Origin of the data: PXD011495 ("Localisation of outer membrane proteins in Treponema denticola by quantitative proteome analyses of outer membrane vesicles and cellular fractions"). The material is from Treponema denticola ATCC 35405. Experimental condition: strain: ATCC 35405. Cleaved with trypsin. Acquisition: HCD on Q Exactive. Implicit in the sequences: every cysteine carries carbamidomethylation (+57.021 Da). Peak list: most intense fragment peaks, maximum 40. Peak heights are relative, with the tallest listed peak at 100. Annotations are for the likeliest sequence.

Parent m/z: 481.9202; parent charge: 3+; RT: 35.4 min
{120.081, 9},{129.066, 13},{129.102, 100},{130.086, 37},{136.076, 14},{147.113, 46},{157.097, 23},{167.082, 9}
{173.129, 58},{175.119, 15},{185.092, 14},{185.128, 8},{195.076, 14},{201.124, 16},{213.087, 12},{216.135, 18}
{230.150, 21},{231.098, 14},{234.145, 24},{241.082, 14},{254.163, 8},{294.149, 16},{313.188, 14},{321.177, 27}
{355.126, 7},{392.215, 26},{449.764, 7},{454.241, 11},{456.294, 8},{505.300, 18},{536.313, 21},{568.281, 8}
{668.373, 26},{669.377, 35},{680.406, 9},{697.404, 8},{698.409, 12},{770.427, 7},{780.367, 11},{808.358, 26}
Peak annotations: {"y1-H2O": 129.10, "y1-NH3": 130.09, "y1": 147.11, "y2-H2O": 216.14, "a2": 231.10, "y2": 234.15, "b2-H2O": 241.08, "y3": 321.18, "b3-H2O": 355.13, "y4": 392.22, "PRAE internal": 454.24, "y5": 505.30, "y10^2": 536.31, "PRAEIL internal": 680.41, "b7-H2O": 808.36}
Best match: EENPRAEILASSK
Confidence: 99%
Modified residues: none; Formula: C60H102N18O23; Calculated mass: 1442.7365 Da; Error: +1.6 ppm; Matched intensity: 51%; Protein match: Metallo-beta-lactamase family protein (TDE_1078, Q73NS4); Protein's organism: Treponema denticola; Measured neutral mass: 1442.739 Da; Stretches of unproven order: E1-N3, P4-I8